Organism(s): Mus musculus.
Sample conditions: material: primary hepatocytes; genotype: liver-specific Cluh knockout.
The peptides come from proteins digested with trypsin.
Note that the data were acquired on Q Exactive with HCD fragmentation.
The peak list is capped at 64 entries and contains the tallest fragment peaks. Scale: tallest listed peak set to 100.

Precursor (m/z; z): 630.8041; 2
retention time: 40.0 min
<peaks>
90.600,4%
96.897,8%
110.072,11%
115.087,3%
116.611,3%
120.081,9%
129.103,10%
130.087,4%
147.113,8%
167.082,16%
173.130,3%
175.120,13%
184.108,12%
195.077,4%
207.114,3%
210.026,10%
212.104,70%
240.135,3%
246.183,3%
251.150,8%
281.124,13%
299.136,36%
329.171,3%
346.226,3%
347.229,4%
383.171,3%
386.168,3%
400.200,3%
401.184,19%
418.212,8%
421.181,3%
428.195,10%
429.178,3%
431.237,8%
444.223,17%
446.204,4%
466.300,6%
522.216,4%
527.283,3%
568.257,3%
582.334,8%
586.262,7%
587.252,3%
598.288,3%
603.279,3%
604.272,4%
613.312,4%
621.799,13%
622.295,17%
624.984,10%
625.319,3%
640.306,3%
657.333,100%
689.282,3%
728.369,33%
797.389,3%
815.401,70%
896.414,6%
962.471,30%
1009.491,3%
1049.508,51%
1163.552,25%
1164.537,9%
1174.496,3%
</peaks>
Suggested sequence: PNSFSAPEQQR (99%)
Modifications: none | Molecular formula: C53H81N17O19 | Precursor mass error: +3.3 ppm | Share of listed intensity explained: 72% | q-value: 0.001 | Taxon: Mus musculus | Measured neutral mass: 1259.594 Da | Termini: one end was not made by the enzyme | Order not fixed by the main ion series: P7-E8
Annotated peaks: 175.120 is y1; 431.237 is y3; 657.333 is y5; 329.171 is y5^2; 728.369 is y6; 815.401 is y7; 962.471 is y8; 1049.508 is y9; 1163.552 is y10; 212.104 is b2; 299.136 is b3; 446.204 is b4; 604.272 is b6; 640.306 is y5-17; 797.389 is y7-18; 195.077 is b2-17; 281.124 is b3-18; 428.195 is b4-18; 429.178 is b4-17; 586.262 is b6-18; 587.252 is b6-17; 184.108 is a2; 418.212 is a4; 621.799 is prec-18^2; 622.295 is prec-17^2; 386.168 is internal EQQ; 120.081 is F immonium